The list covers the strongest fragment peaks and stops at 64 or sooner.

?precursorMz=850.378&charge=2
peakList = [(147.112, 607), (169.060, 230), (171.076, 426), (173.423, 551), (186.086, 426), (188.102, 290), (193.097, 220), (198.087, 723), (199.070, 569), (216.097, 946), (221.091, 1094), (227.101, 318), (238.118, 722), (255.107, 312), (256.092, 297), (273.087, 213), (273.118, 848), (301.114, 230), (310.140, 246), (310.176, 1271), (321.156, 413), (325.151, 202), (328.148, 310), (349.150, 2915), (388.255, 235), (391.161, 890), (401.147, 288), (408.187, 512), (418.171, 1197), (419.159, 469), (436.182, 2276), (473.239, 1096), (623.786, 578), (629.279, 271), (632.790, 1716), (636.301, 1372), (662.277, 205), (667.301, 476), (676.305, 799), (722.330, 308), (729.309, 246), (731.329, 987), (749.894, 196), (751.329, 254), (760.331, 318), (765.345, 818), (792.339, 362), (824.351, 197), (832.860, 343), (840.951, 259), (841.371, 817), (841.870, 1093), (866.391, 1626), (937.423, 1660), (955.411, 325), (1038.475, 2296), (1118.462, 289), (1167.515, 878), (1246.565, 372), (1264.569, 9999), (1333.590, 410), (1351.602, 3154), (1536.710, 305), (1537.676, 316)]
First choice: YGQSPETATEYYYK
Confidence: 0.99
Formula: C78H106N16O27
Calculated mass: 1698.7413 Da
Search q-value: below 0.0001
Protein: Galactose-1-phosphate uridylyltransferase (galT, C0CZ37)
Location: 103-116
Precursor neutral mass: 1698.741 Da
Peaks accounted for: y1 147.112; int. GQ 186.086; int. QS-CO 188.102; a2 193.097; int. QS-H2O 198.087; int. QS 216.097; b2 221.091; int. PE 227.101; int. GQS-H2O 255.107; int. GQS 273.118; int. PET-H2O 310.140; y2 310.176; a3 321.156; int. PET 328.148; b3 349.150; a4 408.187; b4-H2O 418.171; b4-NH3 419.159; b4 436.182; y3 473.239; y10-H2O 2+ 623.786; int. PETATE 629.279; y10 2+ 632.790; y4 636.301; b6 662.277; y11-H2O 2+ 667.301; y11 2+ 676.305; y12-H2O 2+ 731.329; y13-NH3 2+ 760.331; y5 765.345; prec-H2O 2+ 841.371; prec-NH3 2+ 841.870; y6 866.391; y7 937.423; y8 1038.475; y9 1167.515; y10-H2O 1246.565; y10 1264.569; y11-H2O 1333.590; y11 1351.602

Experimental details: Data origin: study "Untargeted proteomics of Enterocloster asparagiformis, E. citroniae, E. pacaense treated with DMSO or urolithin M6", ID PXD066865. Conditions of this sample: material: cell lysate; treatment: vehicle (DMSO); time: 4 h. Digestion protease: trypsin. The data come from Orbitrap Fusion.